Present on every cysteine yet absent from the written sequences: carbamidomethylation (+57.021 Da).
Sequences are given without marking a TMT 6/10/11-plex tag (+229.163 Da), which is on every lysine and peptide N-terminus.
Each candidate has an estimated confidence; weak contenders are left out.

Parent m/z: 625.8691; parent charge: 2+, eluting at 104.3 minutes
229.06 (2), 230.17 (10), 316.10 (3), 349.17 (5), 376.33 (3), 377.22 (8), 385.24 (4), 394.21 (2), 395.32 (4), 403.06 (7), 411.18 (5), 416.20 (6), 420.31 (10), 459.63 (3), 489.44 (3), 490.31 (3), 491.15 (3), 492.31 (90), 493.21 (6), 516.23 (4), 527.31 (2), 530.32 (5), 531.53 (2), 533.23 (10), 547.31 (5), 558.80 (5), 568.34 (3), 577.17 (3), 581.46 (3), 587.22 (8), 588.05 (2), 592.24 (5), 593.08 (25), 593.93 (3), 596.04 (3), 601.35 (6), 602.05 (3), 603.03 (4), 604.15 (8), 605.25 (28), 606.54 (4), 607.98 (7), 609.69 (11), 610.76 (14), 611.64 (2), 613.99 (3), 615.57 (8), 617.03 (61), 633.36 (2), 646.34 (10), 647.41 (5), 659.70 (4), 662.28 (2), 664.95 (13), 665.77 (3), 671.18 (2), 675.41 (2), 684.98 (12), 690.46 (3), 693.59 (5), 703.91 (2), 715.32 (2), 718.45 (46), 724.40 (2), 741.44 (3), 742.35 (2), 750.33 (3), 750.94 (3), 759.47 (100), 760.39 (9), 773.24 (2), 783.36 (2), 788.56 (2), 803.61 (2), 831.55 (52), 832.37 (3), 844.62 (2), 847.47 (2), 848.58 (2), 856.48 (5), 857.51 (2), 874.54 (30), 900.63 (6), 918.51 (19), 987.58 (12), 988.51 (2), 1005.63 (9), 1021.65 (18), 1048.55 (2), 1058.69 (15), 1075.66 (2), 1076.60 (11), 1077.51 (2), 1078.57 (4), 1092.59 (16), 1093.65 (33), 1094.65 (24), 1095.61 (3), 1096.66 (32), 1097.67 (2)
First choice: FDLLISSAR
Probability: 0.99
PTMs: only the fixed ones
Formula: C54[13C]4H96N13[15N]O16
Calculated mass: 1249.7233 Da
Precursor mass error: +0.3 ppm
Matched intensity: 57%
Bond coverage: 8 of 8
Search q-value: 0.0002
Source protein: Glucocorticoid modulatory element-binding protein 1 (GMEB1, Q9Y692)
Residues: 183-191
Taxon: Homo sapiens
Precursor neutral mass: 1249.724 Da
Order taken from the database: none
Peak identities: y7 = 759.47; b2 = 492.31; prec-H2O(2+) = 617.03; b5 = 831.55; b4 = 718.45; y8 = 874.54; b3 = 605.25; b6 = 918.51; b8-H2O = 1058.69; b7-H2O = 987.58; b8 = 1076.60; y6 = 646.34; y4 = 420.31; y5 = 533.23; y7+i = 760.39; b7 = 1005.63; b1 = 377.22; b2+i = 493.21; b6-H2O = 900.63; a1 = 349.17; y8-H2O = 856.48; y6+i = 647.41; y5-NH3 = 516.23; b5+i = 832.37; a4 = 690.46; y7-H2O = 741.44; b8+i = 1077.51

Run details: Source organism: Homo sapiens. Sample conditions: fraction: 2. Proteins were cut into peptides with trypsin. Spectra were recorded on Orbitrap Fusion Lumos using CID fragmentation. Expect fragment mass errors of up to 0.5 m/z.